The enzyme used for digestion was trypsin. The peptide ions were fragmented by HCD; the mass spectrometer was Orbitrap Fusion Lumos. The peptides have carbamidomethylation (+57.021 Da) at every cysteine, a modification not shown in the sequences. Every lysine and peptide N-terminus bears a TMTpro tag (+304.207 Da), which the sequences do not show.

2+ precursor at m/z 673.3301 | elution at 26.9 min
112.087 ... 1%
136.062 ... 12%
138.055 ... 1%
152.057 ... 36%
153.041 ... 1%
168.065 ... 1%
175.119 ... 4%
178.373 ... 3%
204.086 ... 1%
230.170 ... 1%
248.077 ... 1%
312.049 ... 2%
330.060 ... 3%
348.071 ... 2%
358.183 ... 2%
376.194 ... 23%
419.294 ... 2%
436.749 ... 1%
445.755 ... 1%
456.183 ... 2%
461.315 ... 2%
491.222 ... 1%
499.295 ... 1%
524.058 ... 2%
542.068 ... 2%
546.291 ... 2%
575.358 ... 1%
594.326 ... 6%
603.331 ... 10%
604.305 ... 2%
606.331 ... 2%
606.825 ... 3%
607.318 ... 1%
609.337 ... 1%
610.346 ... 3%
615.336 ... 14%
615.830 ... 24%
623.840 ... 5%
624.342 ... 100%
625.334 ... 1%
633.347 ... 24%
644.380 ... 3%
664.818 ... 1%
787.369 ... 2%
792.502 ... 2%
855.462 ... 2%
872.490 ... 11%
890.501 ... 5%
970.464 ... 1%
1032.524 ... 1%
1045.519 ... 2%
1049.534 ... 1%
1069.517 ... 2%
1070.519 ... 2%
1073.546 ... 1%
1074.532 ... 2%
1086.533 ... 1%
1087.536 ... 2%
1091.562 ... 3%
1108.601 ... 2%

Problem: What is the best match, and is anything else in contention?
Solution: RNS(ph)LDGGSR (99%)

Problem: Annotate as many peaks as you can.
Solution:
175.12 → y1
376.19 → y4
491.22 → y5
604.31 → y6
461.32 → b1
575.36 → b2
970.46 → b5
358.18 → y4-H2O
787.37 → y8-H3PO4
644.38 → b3-H3PO4
872.49 → b5-H3PO4
436.75 → b5-H3PO4²⁺
624.34 → prec-H3PO4²⁺
664.82 → prec-NH3²⁺
112.09 → R-NH3 immonium

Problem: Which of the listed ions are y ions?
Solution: y1, y4, y5 and y6.